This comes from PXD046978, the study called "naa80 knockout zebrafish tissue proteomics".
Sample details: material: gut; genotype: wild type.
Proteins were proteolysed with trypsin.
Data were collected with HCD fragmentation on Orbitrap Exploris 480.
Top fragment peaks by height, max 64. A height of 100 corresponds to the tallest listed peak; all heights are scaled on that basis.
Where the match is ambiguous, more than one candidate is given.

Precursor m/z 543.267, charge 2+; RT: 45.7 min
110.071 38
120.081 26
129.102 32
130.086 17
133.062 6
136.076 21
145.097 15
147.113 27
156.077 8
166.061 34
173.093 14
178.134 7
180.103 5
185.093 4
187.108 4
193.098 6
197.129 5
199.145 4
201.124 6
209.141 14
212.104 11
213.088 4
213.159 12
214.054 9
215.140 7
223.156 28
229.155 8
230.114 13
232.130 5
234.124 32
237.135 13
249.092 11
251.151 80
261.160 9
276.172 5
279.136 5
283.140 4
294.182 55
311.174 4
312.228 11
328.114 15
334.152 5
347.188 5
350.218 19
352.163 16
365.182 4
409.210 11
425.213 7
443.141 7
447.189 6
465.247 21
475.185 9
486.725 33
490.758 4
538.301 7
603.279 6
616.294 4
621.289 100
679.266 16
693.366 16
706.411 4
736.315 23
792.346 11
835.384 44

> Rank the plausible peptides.
LHVDPDN(+0.98)FK (confidence 99%)

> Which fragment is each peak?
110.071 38 H immonium
120.081 26 F immonium
129.102 32 y1-18
130.086 17 y1-17
133.062 6 ?
136.076 21 ?
145.097 15 ?
147.113 27 y1
156.077 8 ?
166.061 34 ?
173.093 14 ?
178.134 7 ?
180.103 5 ?
185.093 4 internal-DP-28
187.108 4 ?
193.098 6 ?
197.129 5 ?
199.145 4 ?
201.124 6 ?
209.141 14 internal-HV-28
212.104 11 ?
213.088 4 internal-DP
213.159 12 ?
214.054 9 ?
215.140 7 ?
223.156 28 a2
229.155 8 ?
230.114 13 ?
232.130 5 ?
234.124 32 ?
237.135 13 internal-HV
249.092 11 ?
251.151 80 b2
261.160 9 ?
276.172 5 y2-18
279.136 5 ?
283.140 4 ?
294.182 55 y2
311.174 4 ?
312.228 11 ?
328.114 15 internal-DPD
334.152 5 ?
347.188 5 ?
350.218 19 b3
352.163 16 internal-HVD
365.182 4 ?
409.210 11 y3
425.213 7 ?
443.141 7 internal-DPDN(+0.98)
447.189 6 ?
465.247 21 b4
475.185 9 internal-PDN(+0.98)F
486.725 33 y8(2+)
490.758 4 ?
538.301 7 ?
603.279 6 y5-18
616.294 4 ?
621.289 100 y5
679.266 16 ?
693.366 16 ?
706.411 4 ?
736.315 23 y6
792.346 11 b7
835.384 44 y7

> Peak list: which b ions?
b2, b3, b4 and b7.